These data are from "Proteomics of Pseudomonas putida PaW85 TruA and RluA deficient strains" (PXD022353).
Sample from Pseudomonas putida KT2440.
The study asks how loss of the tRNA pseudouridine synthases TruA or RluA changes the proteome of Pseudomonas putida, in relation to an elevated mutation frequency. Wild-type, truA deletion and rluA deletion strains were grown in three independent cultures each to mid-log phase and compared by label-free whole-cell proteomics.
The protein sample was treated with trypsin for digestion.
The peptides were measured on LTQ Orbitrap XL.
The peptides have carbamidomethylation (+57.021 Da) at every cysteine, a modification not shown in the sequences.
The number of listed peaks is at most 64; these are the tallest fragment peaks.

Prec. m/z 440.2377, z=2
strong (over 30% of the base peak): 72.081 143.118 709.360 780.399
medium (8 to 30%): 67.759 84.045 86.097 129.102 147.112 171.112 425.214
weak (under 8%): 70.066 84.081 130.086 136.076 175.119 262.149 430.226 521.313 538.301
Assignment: VAGNIYSR [50%] or VAGNLYSR [50%]
Neutral mass: 878.461 Da
Peak labels (top candidate): [(175.119, "y1"), (262.149, "y2"), (425.214, "y3"), (538.301, "y4"), (709.360, "y6"), (780.399, "y7"), (171.112, "b2"), (143.118, "a2"), (72.081, "imm V"), (86.097, "imm L/I"), (136.076, "imm Y")]